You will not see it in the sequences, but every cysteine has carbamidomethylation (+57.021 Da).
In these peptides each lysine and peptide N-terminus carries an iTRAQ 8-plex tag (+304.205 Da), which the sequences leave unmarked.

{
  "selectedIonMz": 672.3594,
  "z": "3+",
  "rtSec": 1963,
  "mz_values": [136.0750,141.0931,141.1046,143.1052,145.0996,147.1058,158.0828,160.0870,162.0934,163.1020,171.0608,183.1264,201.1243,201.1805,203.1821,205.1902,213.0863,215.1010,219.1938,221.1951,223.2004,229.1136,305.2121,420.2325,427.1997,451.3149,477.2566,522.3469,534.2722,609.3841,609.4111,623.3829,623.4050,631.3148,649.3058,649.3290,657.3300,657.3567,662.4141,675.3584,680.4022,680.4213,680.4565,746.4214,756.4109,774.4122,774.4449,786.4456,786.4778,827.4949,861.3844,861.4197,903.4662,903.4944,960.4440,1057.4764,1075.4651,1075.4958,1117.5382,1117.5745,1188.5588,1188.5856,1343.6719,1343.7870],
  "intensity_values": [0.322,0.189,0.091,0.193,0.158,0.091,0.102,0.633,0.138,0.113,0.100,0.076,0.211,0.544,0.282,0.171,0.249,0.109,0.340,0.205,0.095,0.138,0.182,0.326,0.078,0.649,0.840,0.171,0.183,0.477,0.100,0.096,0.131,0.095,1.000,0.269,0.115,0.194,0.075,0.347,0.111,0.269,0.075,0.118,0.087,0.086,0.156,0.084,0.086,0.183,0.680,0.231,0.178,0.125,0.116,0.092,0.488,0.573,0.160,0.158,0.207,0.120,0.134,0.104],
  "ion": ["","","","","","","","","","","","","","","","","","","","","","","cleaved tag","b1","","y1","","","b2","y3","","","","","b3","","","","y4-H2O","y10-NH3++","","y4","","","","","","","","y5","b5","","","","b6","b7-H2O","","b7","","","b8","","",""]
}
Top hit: DNDPDVDLFAGTK, 90%
Mods: only the fixed ones
Elemental formula: C74[13C]14H139N21[15N]2O30
Mass error: +4.7 ppm
Explained intensity: 37%
Bonds covered: 10 of 12
From protein: WASH complex subunit 2 (Washc2, Q6PGL7)
Precursor neutral mass: 2014.056 Da

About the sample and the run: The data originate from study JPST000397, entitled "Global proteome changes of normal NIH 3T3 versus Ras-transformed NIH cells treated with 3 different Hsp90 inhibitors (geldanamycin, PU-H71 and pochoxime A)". This one is from Mus musculus. Experimental condition: material: cultured fibroblast cells; time: 24 h treatment; medium: DMEM with 10% fetal bovine serum; mixed in run: normal NIH-3T3 and Ras-transformed NIH-3T3 cells treated with vehicle (DMSO), geldanamycin, PU-H71 or pochoxime A. Enzyme used for proteolysis: trypsin. Note that the instrument was TripleTOF 5600.